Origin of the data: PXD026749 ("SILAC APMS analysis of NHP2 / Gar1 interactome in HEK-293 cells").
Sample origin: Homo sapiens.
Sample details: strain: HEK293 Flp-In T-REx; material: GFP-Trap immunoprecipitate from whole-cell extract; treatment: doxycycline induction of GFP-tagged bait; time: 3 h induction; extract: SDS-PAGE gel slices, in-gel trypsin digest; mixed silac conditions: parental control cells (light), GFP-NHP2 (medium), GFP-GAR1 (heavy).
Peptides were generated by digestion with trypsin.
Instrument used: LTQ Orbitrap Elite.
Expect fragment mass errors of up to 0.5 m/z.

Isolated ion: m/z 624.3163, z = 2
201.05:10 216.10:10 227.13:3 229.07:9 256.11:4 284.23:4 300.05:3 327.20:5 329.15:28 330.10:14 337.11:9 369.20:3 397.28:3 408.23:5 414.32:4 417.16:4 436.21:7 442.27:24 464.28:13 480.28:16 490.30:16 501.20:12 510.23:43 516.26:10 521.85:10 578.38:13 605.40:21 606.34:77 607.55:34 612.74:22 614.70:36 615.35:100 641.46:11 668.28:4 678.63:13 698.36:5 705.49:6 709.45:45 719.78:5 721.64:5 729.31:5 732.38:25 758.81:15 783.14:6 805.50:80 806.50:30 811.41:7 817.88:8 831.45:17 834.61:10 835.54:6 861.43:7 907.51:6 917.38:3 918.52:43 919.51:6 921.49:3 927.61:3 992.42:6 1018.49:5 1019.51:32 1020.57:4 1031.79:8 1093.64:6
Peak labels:
ion	m/z
y2 +TK[+8.0142]	256.11
y3 +A	327.20
y4 +Y	490.30
y6 +LE	732.38
y7 +E	861.43
y8 +G	918.52
y9 +T	1019.51
y9²⁺	510.23
b2 +DL	229.07
b5 +TGE	516.26
b8 +LEY	921.49
b9 +A	992.42
b10 +T	1093.64
b4-H2O	369.20
a2	201.05
precursor-H2O²⁺	615.35
y8 iso1	919.51
y9 iso1	1020.57
Possible sequences:
- DLTGELEYATK[+8.0142] (confidence 99%)
Modified residues: a heavy SILAC label on K11
Precursor error: +0.6 ppm
Matched intensity: 33%
Cleavages seen: 8 of 10
Protein: PITH domain-containing protein 1 (PITHD1, Q9GZP4)
Residues: 132-142
Protein's organism: Homo sapiens
Measured neutral mass: 1246.618 Da
Residues whose order the peaks leave open: D1-L2, L6-E7